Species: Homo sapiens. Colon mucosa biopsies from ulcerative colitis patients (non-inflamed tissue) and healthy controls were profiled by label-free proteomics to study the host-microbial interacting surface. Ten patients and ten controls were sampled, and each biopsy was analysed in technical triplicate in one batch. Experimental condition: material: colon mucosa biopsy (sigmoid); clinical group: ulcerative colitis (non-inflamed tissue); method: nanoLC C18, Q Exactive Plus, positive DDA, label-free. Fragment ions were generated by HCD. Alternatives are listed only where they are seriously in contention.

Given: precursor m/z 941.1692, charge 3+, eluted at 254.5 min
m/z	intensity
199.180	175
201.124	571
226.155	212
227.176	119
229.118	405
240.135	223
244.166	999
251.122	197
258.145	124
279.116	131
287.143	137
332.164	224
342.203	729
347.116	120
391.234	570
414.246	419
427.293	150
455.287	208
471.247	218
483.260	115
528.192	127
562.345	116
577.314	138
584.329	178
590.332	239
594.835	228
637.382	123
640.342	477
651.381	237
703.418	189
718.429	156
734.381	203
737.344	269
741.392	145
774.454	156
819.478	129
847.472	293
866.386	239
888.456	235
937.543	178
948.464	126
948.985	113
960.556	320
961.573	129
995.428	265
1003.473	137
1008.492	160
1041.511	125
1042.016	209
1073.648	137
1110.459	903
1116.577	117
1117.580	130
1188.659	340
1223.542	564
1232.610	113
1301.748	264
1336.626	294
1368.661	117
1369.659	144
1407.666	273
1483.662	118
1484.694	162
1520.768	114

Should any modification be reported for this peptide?
Yes, it is modified: carbamidomethylation on C21.

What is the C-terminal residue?
Lysine, i.e. K.

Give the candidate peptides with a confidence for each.
IDLIEKPAGPPGILALLDEEC(cam)WFPK (0.99)

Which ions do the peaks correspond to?
y2: 244.166
y3: 391.234
y4: 577.314
y5: 737.344
y6: 866.386
y7: 995.428
y8: 1110.459
y9: 1223.542
y10: 1336.626
y11: 1407.666
b2: 229.118
b3: 342.203
b4: 455.287
b5: 584.329
b9: 937.543
b12: 1188.659
b12^2: 594.835
b13: 1301.748
b13^2: 651.381
y2-H2O: 226.155
a2: 201.124
a4: 427.293
internal LI-CO: 199.180
internal LI: 227.176
internal EK-H2O: 240.135
internal EK: 258.145
internal C(cam)W: 347.116
internal DLIE: 471.247

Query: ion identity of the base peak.
What appears at m/z 244.166 is y2, namely the last 2 residues (PK), charge 1+.

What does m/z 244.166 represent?
The ion observed at m/z 244.166 is y2. It represents the last 2 residues (PK), charge 1+.

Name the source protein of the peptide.
Myosin-9 (MYH9, P35579), residues 512 to 536.

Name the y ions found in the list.
y2, y3, y4, y5, y6, y7, y8, y9, y10 and y11.